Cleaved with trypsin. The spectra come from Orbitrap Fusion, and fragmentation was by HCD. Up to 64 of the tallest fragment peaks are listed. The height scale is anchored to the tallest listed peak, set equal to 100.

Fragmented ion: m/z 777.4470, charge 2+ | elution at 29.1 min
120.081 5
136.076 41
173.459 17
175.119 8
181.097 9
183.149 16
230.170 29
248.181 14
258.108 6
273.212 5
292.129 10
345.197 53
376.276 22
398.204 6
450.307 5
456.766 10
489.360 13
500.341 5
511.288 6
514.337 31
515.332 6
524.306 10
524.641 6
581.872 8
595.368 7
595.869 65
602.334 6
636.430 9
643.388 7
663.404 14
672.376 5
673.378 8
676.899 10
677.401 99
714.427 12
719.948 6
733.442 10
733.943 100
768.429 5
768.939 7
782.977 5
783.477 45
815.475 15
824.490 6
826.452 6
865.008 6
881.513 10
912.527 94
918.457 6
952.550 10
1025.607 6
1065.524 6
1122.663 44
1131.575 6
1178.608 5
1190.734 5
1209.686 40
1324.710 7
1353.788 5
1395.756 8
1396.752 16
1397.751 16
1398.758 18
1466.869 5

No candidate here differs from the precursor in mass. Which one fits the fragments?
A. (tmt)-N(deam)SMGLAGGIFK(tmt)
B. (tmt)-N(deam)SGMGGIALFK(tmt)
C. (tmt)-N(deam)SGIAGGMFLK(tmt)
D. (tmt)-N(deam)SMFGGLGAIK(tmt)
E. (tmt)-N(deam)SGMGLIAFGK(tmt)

C.

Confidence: 90%
Peak labels:
immonium F	120.081
cleaved tag	230.170
b1	345.197
y1	376.276
y2	489.360
b4	602.334
y3	636.430
b5	673.378
parent-18^2	768.429
y5	824.490
y6	881.513
b8	918.457
y7	952.550
b9	1065.524
y9	1122.663
b10	1178.608
y10	1209.686